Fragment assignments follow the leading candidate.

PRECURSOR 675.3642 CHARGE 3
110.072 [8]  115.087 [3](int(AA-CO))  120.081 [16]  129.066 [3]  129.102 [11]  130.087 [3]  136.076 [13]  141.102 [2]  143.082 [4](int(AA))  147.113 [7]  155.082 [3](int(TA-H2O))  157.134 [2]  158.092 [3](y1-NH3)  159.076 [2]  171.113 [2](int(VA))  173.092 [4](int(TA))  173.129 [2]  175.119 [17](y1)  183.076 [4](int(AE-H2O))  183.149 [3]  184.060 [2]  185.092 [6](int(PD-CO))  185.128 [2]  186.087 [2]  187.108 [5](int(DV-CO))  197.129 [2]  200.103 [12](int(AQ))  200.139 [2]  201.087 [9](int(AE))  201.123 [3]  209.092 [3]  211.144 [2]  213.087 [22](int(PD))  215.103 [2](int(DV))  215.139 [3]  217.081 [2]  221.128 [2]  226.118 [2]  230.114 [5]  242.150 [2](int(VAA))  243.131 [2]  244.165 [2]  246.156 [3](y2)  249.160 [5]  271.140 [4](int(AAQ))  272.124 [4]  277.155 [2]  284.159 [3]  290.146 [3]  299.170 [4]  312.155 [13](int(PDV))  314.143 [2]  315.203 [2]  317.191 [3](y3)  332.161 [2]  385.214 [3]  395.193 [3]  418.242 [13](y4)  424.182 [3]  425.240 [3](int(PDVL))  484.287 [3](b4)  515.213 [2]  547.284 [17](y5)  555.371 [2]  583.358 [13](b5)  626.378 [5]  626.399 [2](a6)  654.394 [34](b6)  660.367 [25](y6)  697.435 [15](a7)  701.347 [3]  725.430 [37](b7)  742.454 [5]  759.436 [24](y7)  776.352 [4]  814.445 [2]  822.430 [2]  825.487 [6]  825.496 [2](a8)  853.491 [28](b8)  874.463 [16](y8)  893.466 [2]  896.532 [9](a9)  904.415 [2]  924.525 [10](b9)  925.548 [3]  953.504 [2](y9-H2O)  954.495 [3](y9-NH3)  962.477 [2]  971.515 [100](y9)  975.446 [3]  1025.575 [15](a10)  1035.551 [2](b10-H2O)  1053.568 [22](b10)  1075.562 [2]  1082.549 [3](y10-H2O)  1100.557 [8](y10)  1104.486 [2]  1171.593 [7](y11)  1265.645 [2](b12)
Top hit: LRDVVAAQAEPDVLETAAR
How sure: 99%
Modifications: none
Share of listed intensity explained: 74%
Bond coverage: 15 of 18
Protein match: Cohesin subunit SA-1 isoform X1 (LOC118272434, A0A2H1W7V1)
Organism: Spodoptera frugiperda
Observed mass: 2023.071 Da

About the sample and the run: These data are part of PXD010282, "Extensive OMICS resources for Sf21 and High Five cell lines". The study covers Spodoptera frugiperda and Trichoplusia ni. Recorded for this sample: strain: Sf21; material: cells; extract: tryptic peptides, high pH reversed-phase prefractionated; method: MaxQuant Andromeda peak list, HCD FTMS. Proteolysis was carried out with trypsin. Note that fragments of known charge are reported as if singly charged.